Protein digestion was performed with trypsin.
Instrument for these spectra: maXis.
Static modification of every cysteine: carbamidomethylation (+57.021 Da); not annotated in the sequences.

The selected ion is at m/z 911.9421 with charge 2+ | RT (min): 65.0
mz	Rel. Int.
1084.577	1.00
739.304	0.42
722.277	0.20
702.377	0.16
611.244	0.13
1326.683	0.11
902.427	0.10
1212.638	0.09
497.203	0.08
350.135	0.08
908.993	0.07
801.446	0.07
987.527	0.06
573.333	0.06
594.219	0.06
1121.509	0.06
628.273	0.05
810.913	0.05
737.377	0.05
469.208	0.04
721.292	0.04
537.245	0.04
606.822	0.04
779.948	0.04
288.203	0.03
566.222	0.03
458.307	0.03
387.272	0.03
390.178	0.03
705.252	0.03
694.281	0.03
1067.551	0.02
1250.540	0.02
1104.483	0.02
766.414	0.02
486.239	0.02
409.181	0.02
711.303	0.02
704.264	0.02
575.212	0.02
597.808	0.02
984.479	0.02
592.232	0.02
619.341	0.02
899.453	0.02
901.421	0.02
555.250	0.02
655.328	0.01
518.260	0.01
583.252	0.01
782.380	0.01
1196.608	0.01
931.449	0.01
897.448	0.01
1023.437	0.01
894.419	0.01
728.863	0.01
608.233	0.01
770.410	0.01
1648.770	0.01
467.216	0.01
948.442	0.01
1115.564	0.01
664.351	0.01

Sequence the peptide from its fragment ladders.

The 2+ precursor at m/z 911.9421 corresponds to a neutral mass of 1821.870 Da.

Reading the y ions from the C-terminus, with water plus a proton (19.018) as the start:
y2 288.203: +269.185 = a gap (could be L/I + R, in either order)
y3 387.272: +99.069 = V
y4 458.307: +71.035 = A
y5 573.333: +115.026 = D
y6 702.377: +129.044 = E
y7 801.446: +99.069 = V
y8 987.527: +186.081 = W
y9 1084.577: +97.050 = P
y10 1212.638: +128.061 = Q
y11 1326.683: +114.045 = N
MH+ exceeds the last y ion by 496.19, corresponding to an unread stretch

b ladder, read from the N-terminal end, beginning with a proton (1.007):
b? 350.135: +349.128 = a gap (could be W + Y, in either order)
b? 497.203: +147.068 = F
b? 611.244: +114.041 = N
b? 739.304: +128.060 = Q
b? 1121.509: +382.205 = an unread stretch
b? 1250.540: +129.031 = E
b? 1648.770: +398.230 = an unread stretch
From the final b ion to the whole peptide (MH+ minus water): 156.10 = R

b 1648.770 plus y 288.203 differs from the neutral mass plus two protons by 113.09 = L/I

Partial sequence: <gap 349.128>FNQPWVEDAVLR. L = Leu or Ile.

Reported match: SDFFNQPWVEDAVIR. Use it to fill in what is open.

349.128 = SDF (calculated 349.127)
Its calculated mass is 1821.869 Da, and the precursor gives 1821.870.

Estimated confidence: 0.99
Fragment assignments: y2 at 288.203; b3 at 350.135; y3 at 387.272; FNQ internal at 390.178; y4 at 458.307; a4 at 469.208; b4 at 497.203; FFNQ internal at 537.245; y5 at 573.333; a5 at 583.252; b5-NH3 at 594.219; y10++ at 606.822; b5 at 611.244; y11-NH3++ at 655.328; y6 at 702.377; b6-H2O at 721.292; b6-NH3 at 722.277; y12-NH3++ at 728.863; y12++ at 737.377; b6 at 739.304; y7 at 801.446; y13++ at 810.913; y8 at 987.527; y9-NH3 at 1067.551; y9 at 1084.577; b9-NH3 at 1104.483; b9 at 1121.509; y10 at 1212.638; b10 at 1250.540; y11 at 1326.683; b14 at 1648.770